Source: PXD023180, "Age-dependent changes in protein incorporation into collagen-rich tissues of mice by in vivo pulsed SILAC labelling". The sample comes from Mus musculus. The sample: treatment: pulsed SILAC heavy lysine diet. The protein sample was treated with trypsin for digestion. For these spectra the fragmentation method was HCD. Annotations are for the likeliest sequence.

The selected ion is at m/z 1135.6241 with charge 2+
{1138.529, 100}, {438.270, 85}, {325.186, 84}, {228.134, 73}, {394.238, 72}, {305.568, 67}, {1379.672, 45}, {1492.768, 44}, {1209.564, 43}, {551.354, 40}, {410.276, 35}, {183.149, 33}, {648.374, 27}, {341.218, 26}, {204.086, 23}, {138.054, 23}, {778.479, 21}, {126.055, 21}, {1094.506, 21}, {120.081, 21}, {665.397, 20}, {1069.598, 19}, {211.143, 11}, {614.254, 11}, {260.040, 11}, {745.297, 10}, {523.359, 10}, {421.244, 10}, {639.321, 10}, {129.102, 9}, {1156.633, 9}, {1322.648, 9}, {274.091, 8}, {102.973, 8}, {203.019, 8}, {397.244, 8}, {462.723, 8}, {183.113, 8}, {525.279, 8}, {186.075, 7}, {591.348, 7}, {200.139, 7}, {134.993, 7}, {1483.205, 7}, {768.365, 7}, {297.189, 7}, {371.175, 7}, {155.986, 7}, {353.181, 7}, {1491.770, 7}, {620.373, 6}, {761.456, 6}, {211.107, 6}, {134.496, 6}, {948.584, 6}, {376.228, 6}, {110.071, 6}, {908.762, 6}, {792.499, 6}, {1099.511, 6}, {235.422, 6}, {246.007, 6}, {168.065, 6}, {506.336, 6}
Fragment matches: y3 297.189, y4 394.238, y5 525.279, y6 639.321, y7 768.365, y10 1138.529, y11 1209.564, y12 1322.648, y13 1379.672, y14 1492.768, b2 228.134, b3 341.218, b4 438.270, b5 551.354, b6 665.397, b7 778.479, b9 948.584, y4-18 376.228, b2-17 211.107, b4-17 421.244, b6-17 648.374, b7-17 761.456, a2 200.139, a4 410.276, a5 523.359, int. LP-28 183.149, int. LP 211.143, int. NLP 325.186, int. PLC[+57.0215] 371.175, int. PLC[+57.0215]EN 614.254, int. PLC[+57.0215]ENM 745.297
Suggested sequence: LNLPINIIGLAPLC[+57.0215]ENMPSGK[+6.0201]
Confidence: 0.99
Other candidates: nothing close
Mass error: +2.9 ppm | Backbone bonds with an ion: 15 of 20 | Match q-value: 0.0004 | Protein: Cytosol aminopeptidase (Lap3, Q9CPY7) | Position in protein: 322-342 | Species: Mus musculus | Neutral mass: 2269.234 Da | Order taken from the database: L1-N2, P12-C14, S19-K21